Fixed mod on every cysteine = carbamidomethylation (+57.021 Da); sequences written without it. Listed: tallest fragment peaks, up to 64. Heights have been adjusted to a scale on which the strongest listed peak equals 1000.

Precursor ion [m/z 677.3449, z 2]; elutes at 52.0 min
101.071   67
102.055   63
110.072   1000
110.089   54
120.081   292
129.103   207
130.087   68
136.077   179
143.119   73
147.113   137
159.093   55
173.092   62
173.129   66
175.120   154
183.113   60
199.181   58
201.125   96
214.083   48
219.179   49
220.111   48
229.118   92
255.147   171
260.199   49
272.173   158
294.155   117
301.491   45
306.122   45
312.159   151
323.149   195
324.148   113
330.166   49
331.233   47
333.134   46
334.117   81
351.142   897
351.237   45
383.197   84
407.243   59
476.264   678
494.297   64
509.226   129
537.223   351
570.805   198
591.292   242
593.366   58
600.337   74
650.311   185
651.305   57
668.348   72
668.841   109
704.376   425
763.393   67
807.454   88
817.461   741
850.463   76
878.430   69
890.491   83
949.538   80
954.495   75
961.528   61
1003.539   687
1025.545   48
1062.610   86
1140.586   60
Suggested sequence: (+27.99)-GQHWLLDGFPR
Probability: 0.85
Competing matches: none
Mods: formylation on the N-terminus | Formula: C63H88N18O16 | Precursor mass error: +9.4 ppm | Bonds covered: 8 of 10 | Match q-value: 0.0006 | Neutral mass: 1352.675 Da | Order not fixed by the main ion series: G1-Q2, G8-F9
Peak labels:
* 101.071 = imm Q
* 110.072 = imm H
* 120.081 = imm F
* 159.093 = imm W
* 175.120 = y1
* 201.125 = int. LD-CO
* 214.083 = b2
* 229.118 = int. LD
* 255.147 = y2-NH3
* 272.173 = y2
* 323.149 = a3
* 324.148 = int. HW
* 333.134 = b3-H2O
* 334.117 = b3-NH3
* 351.142 = b3
* 476.264 = y4
* 509.226 = a4
* 537.223 = b4
* 570.805 = y9++
* 591.292 = y5
* 650.311 = b5
* 704.376 = y6
* 763.393 = b6
* 817.461 = y7
* 1003.539 = y8

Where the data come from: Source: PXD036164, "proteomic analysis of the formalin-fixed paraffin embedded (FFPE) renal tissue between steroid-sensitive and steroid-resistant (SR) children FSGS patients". The sample derives from Homo sapiens. Enzyme: trypsin. Note that the data were acquired on Q Exactive HF with HCD fragmentation.